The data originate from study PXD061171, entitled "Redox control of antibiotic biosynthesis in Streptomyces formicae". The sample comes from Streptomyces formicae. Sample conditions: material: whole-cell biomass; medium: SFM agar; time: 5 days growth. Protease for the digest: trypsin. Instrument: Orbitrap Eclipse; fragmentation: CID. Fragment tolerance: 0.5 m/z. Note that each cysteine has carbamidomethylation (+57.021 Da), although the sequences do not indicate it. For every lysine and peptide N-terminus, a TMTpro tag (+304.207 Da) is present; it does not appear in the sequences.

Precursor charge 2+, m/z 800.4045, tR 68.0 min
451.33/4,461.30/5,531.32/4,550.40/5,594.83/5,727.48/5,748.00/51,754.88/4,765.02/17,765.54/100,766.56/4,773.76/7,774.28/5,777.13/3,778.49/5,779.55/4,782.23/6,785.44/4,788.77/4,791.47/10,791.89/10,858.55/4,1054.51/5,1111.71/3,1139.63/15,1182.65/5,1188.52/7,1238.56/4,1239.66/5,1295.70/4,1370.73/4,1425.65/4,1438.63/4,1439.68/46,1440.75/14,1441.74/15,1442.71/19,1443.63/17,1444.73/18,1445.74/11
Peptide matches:
  GVCANTFGAGWR - fairly high, 90%
Formula: C64[13C]7H107N19[15N]2O19S; Theoretical neutral mass: 1598.7948 Da; Precursor mass error: -0.2 ppm; Bonds covered: 7 of 11; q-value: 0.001; Source protein: Flagellar hook-length control protein FliK (KY5_7610, A0A291QM47); Position in protein: 121-132; Taxon: Streptomyces formicae; Observed mass: 1598.794 Da; Specificity: one end was not made by the enzyme; Residues whose order the peaks leave open: C3-F7
Fragment ions: 1139.63 [y10+]; 1238.56 [y11+]; 461.30 [b2+]; 1054.51 [b7+]; 1111.71 [b8+]; 1182.65 [b9+]; 1239.66 [b10+]; 1425.65 [b11+]; 778.49 [a5+]; 791.47 [prec-H2O++]